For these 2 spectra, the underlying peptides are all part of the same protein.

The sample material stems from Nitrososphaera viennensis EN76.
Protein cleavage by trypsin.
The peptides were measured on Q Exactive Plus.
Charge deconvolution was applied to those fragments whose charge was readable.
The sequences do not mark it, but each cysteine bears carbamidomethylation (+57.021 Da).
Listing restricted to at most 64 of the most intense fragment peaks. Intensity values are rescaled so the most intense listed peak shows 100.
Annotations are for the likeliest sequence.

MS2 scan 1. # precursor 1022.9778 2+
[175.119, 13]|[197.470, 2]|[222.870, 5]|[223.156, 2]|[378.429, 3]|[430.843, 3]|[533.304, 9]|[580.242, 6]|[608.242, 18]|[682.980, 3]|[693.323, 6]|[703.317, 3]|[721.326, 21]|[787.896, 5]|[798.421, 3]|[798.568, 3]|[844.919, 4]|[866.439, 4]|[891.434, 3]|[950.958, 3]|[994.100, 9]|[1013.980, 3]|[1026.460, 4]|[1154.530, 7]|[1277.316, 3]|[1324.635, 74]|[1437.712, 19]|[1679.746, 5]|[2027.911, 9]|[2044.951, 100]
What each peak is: y1 +R at 175.119, y5 at 533.304, y8 +GFE at 866.439, y9 +C at 1026.460, y10 +Q at 1154.530, y12 +GI at 1324.635, y13 +I at 1437.712, y14^2 +H at 787.896, y15^2 +N at 844.919, y17^2 +PD at 950.958, b6 at 608.242, b7 +I at 721.326, b9 +GI at 891.434, b7-H2O at 703.317, p-H2O^2 at 1013.980, p at 2044.951
Candidate peptides: {"SGPDNHIGIQCGFETGSIR": 0.99}

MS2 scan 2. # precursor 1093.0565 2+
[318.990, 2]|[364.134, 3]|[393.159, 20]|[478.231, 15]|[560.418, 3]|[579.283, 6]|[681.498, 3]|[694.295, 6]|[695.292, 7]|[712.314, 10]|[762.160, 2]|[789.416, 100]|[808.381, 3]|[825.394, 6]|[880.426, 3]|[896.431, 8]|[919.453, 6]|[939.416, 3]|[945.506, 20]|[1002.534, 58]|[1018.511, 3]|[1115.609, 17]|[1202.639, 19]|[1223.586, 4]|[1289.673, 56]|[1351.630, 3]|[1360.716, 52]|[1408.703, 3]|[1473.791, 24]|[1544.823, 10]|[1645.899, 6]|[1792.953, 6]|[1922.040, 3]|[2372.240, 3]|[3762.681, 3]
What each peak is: y4 at 478.231, y5 +T at 579.283, y7 +PL at 789.416, y9 +GV at 945.506, y10 +G at 1002.534, y11 +L at 1115.609, y12 +S at 1202.639, y13 +S at 1289.673, y14 +A at 1360.716, y15 +L at 1473.791, y16 +A at 1544.823, y17 +T at 1645.899, y18 +F at 1792.953, b3 +NMF at 393.159, b6 +FTA at 712.314, b7 +L at 825.394, b8 +A at 896.431, b6-H2O at 694.295, b6-NH3 at 695.292, b7-NH3 at 808.381, b12-NH3 at 1223.586
Candidate peptides: {"NMFFTALASSLGGVPLTAMEK": 0.99}

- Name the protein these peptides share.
  Radical SAM domain protein (NVIE_028400, A0A060HKS1).

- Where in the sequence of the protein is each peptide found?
  SGPDNHIGIQCGFETGSIR (384-402), NMFFTALASSLGGVPLTAMEK (534-554).

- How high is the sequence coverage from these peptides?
  Coverage 7% (40/575 residues).